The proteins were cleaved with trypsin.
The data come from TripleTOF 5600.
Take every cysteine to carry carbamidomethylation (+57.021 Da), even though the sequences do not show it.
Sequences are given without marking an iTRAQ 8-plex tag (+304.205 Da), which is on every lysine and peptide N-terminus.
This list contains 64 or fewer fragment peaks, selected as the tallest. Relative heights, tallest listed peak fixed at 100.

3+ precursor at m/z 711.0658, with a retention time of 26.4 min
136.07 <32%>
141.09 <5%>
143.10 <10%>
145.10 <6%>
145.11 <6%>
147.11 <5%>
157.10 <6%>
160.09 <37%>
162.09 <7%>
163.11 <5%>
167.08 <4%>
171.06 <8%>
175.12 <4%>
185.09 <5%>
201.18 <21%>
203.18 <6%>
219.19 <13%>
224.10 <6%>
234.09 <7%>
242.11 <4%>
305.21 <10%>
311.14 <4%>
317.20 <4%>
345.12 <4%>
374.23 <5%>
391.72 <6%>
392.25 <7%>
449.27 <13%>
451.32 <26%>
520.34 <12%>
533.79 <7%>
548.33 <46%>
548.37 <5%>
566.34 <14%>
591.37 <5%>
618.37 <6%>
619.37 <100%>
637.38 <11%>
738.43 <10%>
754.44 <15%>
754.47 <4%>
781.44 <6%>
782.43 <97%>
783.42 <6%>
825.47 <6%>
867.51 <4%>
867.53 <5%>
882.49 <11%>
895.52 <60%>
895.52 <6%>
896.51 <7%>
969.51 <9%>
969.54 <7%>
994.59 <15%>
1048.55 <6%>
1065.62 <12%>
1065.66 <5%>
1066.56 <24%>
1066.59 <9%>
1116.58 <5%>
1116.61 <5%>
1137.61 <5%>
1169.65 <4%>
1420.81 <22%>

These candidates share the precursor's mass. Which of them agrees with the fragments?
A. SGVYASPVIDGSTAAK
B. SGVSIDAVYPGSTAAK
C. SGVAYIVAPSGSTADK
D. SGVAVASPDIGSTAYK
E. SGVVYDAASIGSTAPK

C (SGVAYIVAPSGSTADK).

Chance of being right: 99%
Peak assignments:
136.07,imm Y
157.10,internal GV
167.08,internal PS-H2O
185.09,internal PS
224.10,internal PSG-H2O
242.11,internal PSG
305.21,whole tag
392.25,b1
449.27,b2
451.32,y1
520.34,a3
533.79,y8^2+
548.33,b3
566.34,y2
619.37,b4
637.38,y3
738.43,y4
754.44,a5
782.43,b5
783.42,y13-H2O^2+
825.47,y5
882.49,y6
895.52,b6
969.51,y7
994.59,b7
1048.55,y8-H2O
1065.62,b8
1066.56,y8
1137.61,y9